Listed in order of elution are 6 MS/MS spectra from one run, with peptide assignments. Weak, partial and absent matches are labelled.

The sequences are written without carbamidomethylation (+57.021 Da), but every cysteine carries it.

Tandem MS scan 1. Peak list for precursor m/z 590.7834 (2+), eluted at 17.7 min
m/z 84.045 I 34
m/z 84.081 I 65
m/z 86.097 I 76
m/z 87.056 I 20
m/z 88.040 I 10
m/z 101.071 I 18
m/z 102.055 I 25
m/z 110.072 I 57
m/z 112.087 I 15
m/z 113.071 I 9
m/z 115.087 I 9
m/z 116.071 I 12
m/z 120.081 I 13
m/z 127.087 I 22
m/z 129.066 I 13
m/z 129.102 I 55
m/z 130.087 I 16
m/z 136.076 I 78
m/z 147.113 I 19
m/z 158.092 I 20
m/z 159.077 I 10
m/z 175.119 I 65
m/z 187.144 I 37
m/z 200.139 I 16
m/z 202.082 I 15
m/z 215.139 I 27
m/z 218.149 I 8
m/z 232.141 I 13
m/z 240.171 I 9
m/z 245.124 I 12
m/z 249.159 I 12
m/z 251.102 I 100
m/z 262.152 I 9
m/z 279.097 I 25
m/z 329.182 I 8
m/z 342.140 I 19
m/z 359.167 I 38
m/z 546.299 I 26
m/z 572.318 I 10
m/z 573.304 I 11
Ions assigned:
* 251.102 = a2
* 136.076 = imm. Y
* 84.081 = imm. K-NH3
* 129.102 = y1-H2O
* 84.045 = imm. Q-NH3
* 279.097 = b2
* 147.113 = y1
* 101.071 = imm. Q
* 130.087 = y1-NH3
* 200.139 = y2-H2O
* 88.040 = a1
* 218.149 = y2
Potential peptides:
  DYAGDAAQK(+43.01)AK | 0.35

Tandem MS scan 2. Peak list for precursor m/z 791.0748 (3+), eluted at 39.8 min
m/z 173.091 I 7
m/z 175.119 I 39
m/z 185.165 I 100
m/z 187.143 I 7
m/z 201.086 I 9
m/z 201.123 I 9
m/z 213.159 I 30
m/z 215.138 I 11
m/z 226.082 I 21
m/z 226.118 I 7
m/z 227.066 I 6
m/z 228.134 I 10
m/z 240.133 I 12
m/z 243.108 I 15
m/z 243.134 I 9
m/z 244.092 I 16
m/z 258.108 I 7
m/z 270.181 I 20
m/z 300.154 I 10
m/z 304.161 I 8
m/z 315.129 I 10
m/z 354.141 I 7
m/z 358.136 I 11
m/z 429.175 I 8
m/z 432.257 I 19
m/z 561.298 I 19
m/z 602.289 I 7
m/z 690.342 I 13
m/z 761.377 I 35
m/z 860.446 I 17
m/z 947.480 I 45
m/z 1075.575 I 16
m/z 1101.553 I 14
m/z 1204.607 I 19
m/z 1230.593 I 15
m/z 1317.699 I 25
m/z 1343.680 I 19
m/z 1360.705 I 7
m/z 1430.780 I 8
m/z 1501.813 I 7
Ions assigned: no ion series assigned
Potential peptides: no confident match

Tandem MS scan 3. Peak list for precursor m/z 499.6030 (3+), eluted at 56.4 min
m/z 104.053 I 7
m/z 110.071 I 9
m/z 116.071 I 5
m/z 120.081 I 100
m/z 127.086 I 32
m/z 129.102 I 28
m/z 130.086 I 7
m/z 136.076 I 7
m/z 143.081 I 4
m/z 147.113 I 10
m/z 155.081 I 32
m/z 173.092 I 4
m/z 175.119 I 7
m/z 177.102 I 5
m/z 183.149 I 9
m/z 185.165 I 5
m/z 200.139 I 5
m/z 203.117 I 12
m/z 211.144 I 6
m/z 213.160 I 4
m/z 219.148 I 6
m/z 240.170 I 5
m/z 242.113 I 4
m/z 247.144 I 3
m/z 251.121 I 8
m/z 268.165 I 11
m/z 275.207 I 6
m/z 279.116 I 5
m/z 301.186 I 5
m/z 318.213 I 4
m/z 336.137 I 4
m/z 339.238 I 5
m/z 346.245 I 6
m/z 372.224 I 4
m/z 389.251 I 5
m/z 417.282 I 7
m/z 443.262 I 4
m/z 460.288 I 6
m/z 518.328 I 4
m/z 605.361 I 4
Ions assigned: no ion series assigned
Potential peptides: no peptide assigned

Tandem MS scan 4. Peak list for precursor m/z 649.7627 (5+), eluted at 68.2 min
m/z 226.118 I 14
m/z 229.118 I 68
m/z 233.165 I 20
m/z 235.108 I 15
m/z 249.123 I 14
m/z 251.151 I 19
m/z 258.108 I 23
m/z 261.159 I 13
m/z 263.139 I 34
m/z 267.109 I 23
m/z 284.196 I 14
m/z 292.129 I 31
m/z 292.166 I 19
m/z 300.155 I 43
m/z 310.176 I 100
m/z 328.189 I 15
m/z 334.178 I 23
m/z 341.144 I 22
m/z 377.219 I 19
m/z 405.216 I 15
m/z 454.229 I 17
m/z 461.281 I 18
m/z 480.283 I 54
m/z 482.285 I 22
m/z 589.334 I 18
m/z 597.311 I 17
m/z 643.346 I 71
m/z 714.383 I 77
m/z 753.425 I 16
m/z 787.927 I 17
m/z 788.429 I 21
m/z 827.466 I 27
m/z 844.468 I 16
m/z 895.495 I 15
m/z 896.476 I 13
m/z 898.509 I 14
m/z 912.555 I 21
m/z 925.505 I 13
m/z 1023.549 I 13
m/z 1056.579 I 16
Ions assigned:
* 310.176 = y2
* 714.383 = y6
* 643.346 = y5
* 480.283 = y4
* 300.155 = internal-LDA
* 292.129 = internal-AYG
* 827.466 = y7
* 258.108 = internal-DAA
* 334.178 = internal-YGI
* 292.166 = y2-H2O
* 1056.579 = y19++
* 844.468 = b25+++
* 328.189 = internal-VLD
* 405.216 = internal-LAYG
* 898.509 = y8
* 284.196 = b3
Potential peptides:
  AVLDAATIAGLHPLHLIHETTATALAYGIYK | 0.90
Backbone bonds with an ion: 8 of 30

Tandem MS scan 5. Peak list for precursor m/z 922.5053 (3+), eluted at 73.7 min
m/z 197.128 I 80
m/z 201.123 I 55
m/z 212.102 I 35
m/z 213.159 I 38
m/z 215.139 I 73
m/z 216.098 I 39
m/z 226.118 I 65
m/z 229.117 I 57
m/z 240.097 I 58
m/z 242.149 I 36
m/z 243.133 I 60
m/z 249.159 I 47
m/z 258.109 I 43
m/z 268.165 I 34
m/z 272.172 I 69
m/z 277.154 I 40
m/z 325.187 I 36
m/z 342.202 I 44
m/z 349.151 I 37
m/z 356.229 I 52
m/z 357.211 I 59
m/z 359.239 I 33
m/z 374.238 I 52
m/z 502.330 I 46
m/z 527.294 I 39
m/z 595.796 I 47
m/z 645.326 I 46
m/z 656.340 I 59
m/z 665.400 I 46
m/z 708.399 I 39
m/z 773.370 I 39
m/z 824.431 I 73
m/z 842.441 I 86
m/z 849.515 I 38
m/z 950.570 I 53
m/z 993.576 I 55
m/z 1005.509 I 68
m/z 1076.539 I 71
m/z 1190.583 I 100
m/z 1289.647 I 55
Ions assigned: no ion series assigned
Potential peptides: not identified

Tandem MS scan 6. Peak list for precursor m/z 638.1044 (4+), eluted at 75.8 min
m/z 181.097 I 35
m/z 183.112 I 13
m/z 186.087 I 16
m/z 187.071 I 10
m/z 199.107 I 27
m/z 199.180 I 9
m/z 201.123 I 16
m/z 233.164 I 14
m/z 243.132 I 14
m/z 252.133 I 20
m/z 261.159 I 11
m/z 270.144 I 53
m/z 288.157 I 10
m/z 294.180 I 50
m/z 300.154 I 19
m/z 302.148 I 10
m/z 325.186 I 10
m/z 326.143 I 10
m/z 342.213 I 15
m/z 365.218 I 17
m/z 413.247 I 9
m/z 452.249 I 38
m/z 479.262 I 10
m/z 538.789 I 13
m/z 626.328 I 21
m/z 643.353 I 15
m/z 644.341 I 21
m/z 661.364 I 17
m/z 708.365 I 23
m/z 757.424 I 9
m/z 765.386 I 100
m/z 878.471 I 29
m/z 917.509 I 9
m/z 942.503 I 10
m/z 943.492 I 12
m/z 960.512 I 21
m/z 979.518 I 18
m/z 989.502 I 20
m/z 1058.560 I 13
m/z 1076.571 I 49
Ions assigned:
* 765.386 = y8
* 270.144 = internal-ISS-H2O
* 294.180 = y2
* 1076.571 = y11
* 452.249 = y4
* 181.097 = internal-PT-H2O
* 878.471 = y9
* 199.107 = internal-PT
* 708.365 = y7
* 644.341 = b6-NH3
* 960.512 = b9
* 300.154 = internal-LEG
* 979.518 = y10
* 661.364 = b6
* 365.218 = y3
* 201.123 = internal-IS
* 186.087 = internal-GQ
* 342.213 = b3
* 643.353 = b6-H2O
* 243.132 = internal-LE
* 233.164 = internal-FL-CO
* 538.789 = y11++
* 183.112 = y3++
* 1058.560 = y11-H2O
* 943.492 = b9-NH3
* 261.159 = internal-FL
* 325.186 = b3-NH3
* 942.503 = b9-H2O
* 288.157 = internal-ISS
* 187.071 = internal-EG
* 413.247 = b4
* 757.424 = b7-NH3
Potential peptides:
  LGK(+43.01)ATFLEGIISSLPTLGAGQSAFK | 0.70
  (+43.01)-LGKATFLEGIISSLPTLGAGQSAFK | 0.20

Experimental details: Digestion protease: trypsin. MS2 fragmentation method: HCD.